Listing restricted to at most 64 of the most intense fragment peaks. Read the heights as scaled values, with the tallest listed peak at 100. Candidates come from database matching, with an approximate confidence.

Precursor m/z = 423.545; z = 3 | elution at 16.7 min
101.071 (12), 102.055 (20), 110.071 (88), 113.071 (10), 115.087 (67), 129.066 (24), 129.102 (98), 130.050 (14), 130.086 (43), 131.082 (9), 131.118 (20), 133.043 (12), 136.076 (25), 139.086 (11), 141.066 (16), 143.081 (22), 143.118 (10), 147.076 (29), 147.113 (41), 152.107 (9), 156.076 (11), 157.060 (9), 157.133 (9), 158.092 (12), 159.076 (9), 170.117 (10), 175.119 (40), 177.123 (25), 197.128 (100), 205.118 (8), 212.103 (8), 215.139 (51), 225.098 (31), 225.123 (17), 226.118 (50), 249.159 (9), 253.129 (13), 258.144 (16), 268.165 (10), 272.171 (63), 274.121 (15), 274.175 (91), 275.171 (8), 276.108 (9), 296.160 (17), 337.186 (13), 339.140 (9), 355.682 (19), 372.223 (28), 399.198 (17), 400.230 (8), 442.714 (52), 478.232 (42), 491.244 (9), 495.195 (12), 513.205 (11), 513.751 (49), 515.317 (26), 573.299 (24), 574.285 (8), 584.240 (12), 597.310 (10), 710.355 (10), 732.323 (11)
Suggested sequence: ELAASSHSNPQK
Reliability: confident, 99%
Competing matches: none found
Modifications: none
Intensity explained: 42%
Residues whose order the peaks leave open: E1-L2, S8-N9
Matched peaks:
147.113,y1 +K
275.171,y2 +Q
372.223,y3 +P
573.299,y5 +SN
710.355,y6 +H
355.682,y6++
399.198,y7++ +S
442.714,y8++ +S
478.232,y9++ +A
513.751,y10++ +A
129.102,y1-H2O
130.086,y1-NH3
258.144,y2-NH3
225.123,b2-H2O
296.160,b3-H2O
102.055,a1
215.139,a2
339.140,int. HSN
101.071,Q immonium
110.071,H immonium

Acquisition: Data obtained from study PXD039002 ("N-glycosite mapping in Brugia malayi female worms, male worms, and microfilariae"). The sample was prepared from Brugia malayi. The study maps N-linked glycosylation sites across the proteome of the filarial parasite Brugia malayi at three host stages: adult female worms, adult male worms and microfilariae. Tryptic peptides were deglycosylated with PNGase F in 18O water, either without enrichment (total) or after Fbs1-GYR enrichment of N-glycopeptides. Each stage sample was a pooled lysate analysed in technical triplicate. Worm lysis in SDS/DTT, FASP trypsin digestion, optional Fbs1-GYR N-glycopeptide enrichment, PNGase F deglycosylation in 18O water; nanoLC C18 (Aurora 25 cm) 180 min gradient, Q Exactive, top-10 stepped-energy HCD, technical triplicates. Recorded for this sample: material: microfilariae; time: microfilariae; treatment: PNGase F deglycosylation in 18O water; extract: total tryptic peptides (no enrichment). Peptides were generated by digestion with trypsin. For these measurements the instrument was Q Exactive and fragmentation was done by HCD.